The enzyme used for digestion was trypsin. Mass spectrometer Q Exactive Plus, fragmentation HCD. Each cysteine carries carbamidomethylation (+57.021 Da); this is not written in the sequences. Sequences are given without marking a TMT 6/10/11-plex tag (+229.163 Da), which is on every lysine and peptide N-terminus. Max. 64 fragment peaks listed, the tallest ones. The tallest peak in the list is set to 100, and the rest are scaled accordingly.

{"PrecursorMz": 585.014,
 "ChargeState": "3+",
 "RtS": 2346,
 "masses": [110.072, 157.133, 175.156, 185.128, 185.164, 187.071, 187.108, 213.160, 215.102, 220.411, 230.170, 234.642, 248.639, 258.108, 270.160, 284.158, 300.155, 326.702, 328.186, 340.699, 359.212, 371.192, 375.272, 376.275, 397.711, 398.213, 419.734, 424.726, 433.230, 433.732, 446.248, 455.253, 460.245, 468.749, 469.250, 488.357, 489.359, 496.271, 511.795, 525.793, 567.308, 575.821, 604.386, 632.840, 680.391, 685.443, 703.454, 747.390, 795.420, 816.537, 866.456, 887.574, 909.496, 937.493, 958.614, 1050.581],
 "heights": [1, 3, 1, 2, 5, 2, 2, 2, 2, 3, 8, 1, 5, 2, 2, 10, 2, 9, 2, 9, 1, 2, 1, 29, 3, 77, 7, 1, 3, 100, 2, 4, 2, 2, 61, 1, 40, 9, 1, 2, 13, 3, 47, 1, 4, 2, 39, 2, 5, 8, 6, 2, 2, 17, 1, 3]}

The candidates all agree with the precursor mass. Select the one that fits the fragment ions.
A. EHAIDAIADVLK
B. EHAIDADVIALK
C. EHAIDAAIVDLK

C = EHAIDAAIVDLK.

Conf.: very strong
Explained peaks: b6 2+ at 433.732 | b5 2+ at 398.213 | b7 2+ at 469.250 | y3 at 604.386 | y2 at 489.359 | y4 at 703.454 | y1 at 376.275 | b7 at 937.493 | b3 at 567.308 | b3 2+ at 284.158 | b2 at 496.271 | b4 2+ at 340.699 | y5 at 816.537 | tag ion at 230.170 | b6 at 866.456 | b2 2+ at 248.639 | b5 at 795.420 | IV-CO internal at 185.164 | b4 at 680.391 | b8 at 1050.581 | AI-CO internal at 157.133 | VD internal at 215.102 | b8 2+ at 525.793 | AI internal at 185.128 | AID internal at 300.155 | IVD internal at 328.186 | IV internal at 213.160 | y6 at 887.574 | AIDA internal at 371.192 | VD-CO internal at 187.108 | DAA internal at 258.108 | DA internal at 187.071 | a7 at 909.496 | b7-H2O 2+ at 460.245 | y4-H2O at 685.443 | b6-H2O 2+ at 424.726 | b1 at 359.212 | b10 2+ at 632.840 | imm H at 110.072 | y7 at 958.614